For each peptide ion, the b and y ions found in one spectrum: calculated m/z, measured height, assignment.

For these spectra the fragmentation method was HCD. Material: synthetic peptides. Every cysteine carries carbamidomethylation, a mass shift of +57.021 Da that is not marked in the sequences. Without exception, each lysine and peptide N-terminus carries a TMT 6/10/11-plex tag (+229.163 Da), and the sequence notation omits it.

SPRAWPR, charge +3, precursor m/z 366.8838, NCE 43
[175.12,999] y1
[272.17,509] y2
[285.68,370] b3 2+
[317.20,829] b1
[321.20,40] b4 2+
[391.72,110] y6 2+
[414.24,80] b5 2+
[458.25,100] y3
[529.29,300] y4

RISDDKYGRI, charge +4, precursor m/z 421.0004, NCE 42
[132.10,80] y1
[193.64,360] b1 2+
[250.18,60] b2 2+
[288.20,30] y2
[293.70,70] b3 2+
[345.22,240] y3
[351.21,619] b4 2+
[386.27,90] b1
[391.90,150] b6 3+
[408.72,999] b5 2+
[433.28,160] y5 2+
[446.26,70] b7 3+
[465.27,330] b8 3+
[490.79,150] y6 2+
[508.29,370] y4
[548.30,90] y7 2+
[586.39,40] b3
[591.82,230] y8 2+
[648.36,40] y9 2+
[697.40,50] b8 2+
[701.41,70] b4
[816.44,160] b5

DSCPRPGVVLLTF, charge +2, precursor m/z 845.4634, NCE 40
[166.09,400] y1
[267.13,579] y2
[345.20,659] b1
[432.23,200] b2
[500.25,140] b7 2+
[549.78,340] b8 2+
[592.26,779] b3
[599.32,999] b9 2+
[655.86,969] b10 2+
[689.31,60] b4
[712.40,440] b11 2+
[762.92,100] b12 2+
[999.49,40] b7
[1098.67,180] y10
[1197.62,130] b9
[1310.71,80] b10
[1345.73,330] y12

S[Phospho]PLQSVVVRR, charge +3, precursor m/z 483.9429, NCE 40
[175.12,999] y1
[265.18,90] y4 2+
[314.72,60] y5 2+
[331.22,60] y2
[358.23,100] y6 2+
[397.17,310] b1
[422.26,90] y7 2+
[430.29,170] y3
[478.80,60] y8 2+
[527.33,519] y9 2+
[529.36,240] y4
[607.31,150] b3
[628.43,50] y5
[715.46,190] y6
[735.36,60] b4
[822.40,40] b5
[843.52,40] y7

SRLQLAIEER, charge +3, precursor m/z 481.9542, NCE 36
[175.12,739] y1
[237.16,160] b2 2+
[273.65,20] y4 2+
[293.70,40] b3 2+
[304.16,949] y2
[317.20,20] b1
[357.73,130] b4 2+
[414.27,130] b5 2+
[433.20,220] y3
[449.79,699] b6 2+
[473.30,20] b2
[506.33,480] b7 2+
[546.29,340] y4
[564.33,10] y9 2+
[570.85,999] b8 2+
[586.39,160] b3
[617.33,599] y5
[635.37,320] b9 2+
[714.45,30] b4
[730.41,310] y6
[827.53,40] b5
[858.47,90] y7
[898.57,170] b6
[971.55,90] y8
[1011.65,40] b7
[1140.69,30] b8

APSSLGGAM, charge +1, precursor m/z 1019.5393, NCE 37
[150.06,50] y1
[221.10,40] y2
[278.12,10] y3
[301.21,999] b1
[335.14,40] y4
[398.26,70] b2
[448.22,30] y5
[485.29,230] b3
[535.25,20] y6
[572.32,539] b4
[685.41,170] b5
[719.34,150] y8
[742.43,180] b6
[799.45,220] b7
[870.49,80] b8

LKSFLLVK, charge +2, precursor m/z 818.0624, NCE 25
[343.25,230] b1
[376.28,999] y1
[475.34,340] y2
[580.89,140] b6 2+
[588.43,300] y3
[630.43,220] b7 2+
[646.94,240] y7 2+
[700.51,260] b2
[701.51,150] y4
[934.61,160] b4
[935.61,300] y6
[1047.70,300] b5
[1160.78,360] b6
[1259.85,909] b7
[1292.87,190] y7

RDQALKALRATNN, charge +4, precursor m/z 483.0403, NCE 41
[133.06,282] y1
[193.64,212] b1 2+
[247.10,71] y2
[251.15,999] b2 2+
[315.18,129] b3 2+
[350.70,106] b4 2+
[390.92,176] b6 3+
[407.24,94] b5 2+
[414.60,388] b7 3+
[452.29,317] b8 3+
[501.30,341] b2
[558.84,165] y8 2+
[561.69,235] b11 3+
[585.87,94] b6 2+
[599.70,106] b12 3+
[615.38,165] y9 2+
[621.39,59] b7 2+
[650.90,94] y10 2+
[714.93,71] y11 2+
[759.41,129] y7
[813.48,94] b5

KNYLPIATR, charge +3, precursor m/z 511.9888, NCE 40
[175.12,729] y1
[276.17,60] y2
[279.17,40] y5 2+
[294.22,90] b1 2+
[347.20,110] y3
[351.24,450] b2 2+
[432.77,999] b3 2+
[460.29,110] y4
[489.31,939] b4 2+
[537.84,180] b5 2+
[557.34,749] y5
[587.43,30] b1
[594.38,220] b6 2+
[629.90,90] b7 2+
[670.42,120] y6
[701.47,80] b2
[833.49,80] y7
[864.53,70] b3
[947.53,180] y8
[977.62,80] b4

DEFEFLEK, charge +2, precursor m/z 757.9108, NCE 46
[345.20,999] b1
[376.28,380] y1
[474.24,949] b2
[505.32,170] y2
[618.40,90] y3
[621.31,430] b3
[750.35,669] b4
[765.47,50] y4
[894.51,10] y5
[897.42,150] b5
[1010.50,20] b6